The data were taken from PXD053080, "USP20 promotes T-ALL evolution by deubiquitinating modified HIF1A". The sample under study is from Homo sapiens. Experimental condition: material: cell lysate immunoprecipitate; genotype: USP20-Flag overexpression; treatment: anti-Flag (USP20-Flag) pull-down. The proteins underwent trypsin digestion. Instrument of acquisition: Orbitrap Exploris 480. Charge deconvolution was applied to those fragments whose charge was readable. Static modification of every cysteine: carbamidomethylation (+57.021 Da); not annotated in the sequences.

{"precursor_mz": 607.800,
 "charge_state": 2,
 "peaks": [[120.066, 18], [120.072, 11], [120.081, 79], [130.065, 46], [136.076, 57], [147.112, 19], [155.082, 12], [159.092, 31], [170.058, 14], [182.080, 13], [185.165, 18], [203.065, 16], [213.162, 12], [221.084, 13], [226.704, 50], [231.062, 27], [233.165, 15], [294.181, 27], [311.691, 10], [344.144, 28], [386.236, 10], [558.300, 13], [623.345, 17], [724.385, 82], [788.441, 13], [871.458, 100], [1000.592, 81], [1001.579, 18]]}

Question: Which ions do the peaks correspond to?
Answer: 147.112: y1; 294.181: y2; 623.345: y5; 724.385: y6; 871.458: y7; 231.062: b2; 344.144: b3; 203.065: a2; 120.081: immonium F

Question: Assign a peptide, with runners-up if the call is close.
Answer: DDLFTSEIFK [99%]